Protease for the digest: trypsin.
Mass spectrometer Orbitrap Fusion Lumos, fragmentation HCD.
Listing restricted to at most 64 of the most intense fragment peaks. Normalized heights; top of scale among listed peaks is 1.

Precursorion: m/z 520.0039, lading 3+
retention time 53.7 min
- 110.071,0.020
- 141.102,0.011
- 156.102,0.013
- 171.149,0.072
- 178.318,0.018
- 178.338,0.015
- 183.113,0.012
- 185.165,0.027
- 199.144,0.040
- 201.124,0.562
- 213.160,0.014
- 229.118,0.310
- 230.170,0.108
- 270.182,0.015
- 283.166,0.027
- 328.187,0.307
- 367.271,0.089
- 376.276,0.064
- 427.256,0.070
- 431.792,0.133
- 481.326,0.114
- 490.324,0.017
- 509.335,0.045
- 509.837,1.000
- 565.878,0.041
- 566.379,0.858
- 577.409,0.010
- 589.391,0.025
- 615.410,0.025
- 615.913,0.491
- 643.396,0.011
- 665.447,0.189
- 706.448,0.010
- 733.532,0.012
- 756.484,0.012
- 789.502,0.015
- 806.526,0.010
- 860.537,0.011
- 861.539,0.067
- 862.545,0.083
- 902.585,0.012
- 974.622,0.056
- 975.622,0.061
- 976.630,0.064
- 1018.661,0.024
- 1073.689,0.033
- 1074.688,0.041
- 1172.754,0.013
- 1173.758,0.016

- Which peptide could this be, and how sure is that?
  DIVVLGVEK[TMT6plex]K[TMT6plex]
Match probability: 99%

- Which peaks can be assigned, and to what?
  - y1, 376.276
- y2, 733.532
- y2++, 367.271
- y3++, 431.792
- y4++, 481.326
- y5, 1018.661
- y5++, 509.837
- y6++, 566.379
- y7++, 615.913
- y8++, 665.447
- b2, 229.118
- b3, 328.187
- b4, 427.256
- a2, 201.124
- VV-CO internal, 171.149
- IV-CO internal, 185.165
- VV internal, 199.144
- IV internal, 213.160
- VLG internal, 270.182
- GVEK[TMT6plex] internal, 643.396
- tag ion, 230.170

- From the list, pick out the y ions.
  y1, y2, y3, y4, y5, y6, y7 and y8.

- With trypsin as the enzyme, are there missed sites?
  1 skipped, after K9.

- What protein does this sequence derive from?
  Proteasome subunit alpha type-7 (PSMA7, O14818), residues 39 to 48.